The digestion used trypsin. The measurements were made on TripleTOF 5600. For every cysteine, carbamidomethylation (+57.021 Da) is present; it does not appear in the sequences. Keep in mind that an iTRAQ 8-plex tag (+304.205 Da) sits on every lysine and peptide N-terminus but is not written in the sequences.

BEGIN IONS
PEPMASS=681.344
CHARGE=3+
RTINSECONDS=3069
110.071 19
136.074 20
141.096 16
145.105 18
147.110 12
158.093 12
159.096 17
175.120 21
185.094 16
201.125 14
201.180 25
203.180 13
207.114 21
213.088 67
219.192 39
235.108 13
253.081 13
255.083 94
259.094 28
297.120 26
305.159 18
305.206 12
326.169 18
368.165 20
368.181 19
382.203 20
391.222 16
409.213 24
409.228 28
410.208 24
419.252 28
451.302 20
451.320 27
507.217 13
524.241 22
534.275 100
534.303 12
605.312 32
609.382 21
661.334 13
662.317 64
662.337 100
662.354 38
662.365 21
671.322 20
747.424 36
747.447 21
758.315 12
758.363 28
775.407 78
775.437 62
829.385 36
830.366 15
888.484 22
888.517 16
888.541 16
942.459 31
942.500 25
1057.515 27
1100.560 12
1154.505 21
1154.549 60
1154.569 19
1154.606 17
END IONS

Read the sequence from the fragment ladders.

With a charge of 3+, the precursor at m/z 681.344 amounts to 2041.010 Da as a neutral molecule.

In the y series, reading runs from the C-terminus and begins at water plus a proton (19.018):
y1 175.120: +156.102 = R
y3 409.213: +234.093 = possibly A + Y, or F + S, or H + P (order not shown)
y4 524.241: +115.028 = D
y5 671.322: +147.081 = F
y7 829.385: +158.063 = possibly A + S, or G + T (order not shown)
y8 942.459: +113.074 = L/I
y10 1154.549: +212.090 = possibly D + P (order not shown)
Last y ion to MH+: 887.47 = residues left unassigned

For the b series, read from the N-terminus and start from a proton (1.007):
b1 419.252: +418.245 = N with the terminal +304.21
b2 534.275: +115.023 = D
b3 605.312: +71.037 = A
b4 662.337: +57.025 = G
b5 775.437: +113.100 = L/I
b6 888.517: +113.080 = L/I

Putting the steps together: NDAGLL(212.090 Da)L(158.063 Da)FD(234.093 Da)R. This is not a full sequence. Each L may be isoleucine.

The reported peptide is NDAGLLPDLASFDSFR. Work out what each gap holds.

- PD: calculated 212.080, observed 212.090
- AS: calculated 158.069, observed 158.063
- SF: calculated 234.100, observed 234.093
The peptide's calculated mass is 2041.042 Da.

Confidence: near certain, 99%
Fragment assignments: 534.275 is b2, 662.337 is b4, 775.437 is b5, 1154.549 is y10, 747.424 is a5, 829.385 is y7, 605.312 is b3, 942.459 is y8, 419.252 is b1, 1057.515 is y9, 409.213 is y3, 524.241 is y4, 175.120 is y1, 671.322 is y5, 305.159 is y2-17, 326.169 is internal LPD, 888.517 is b6, 507.217 is y4-17, 158.093 is y1-17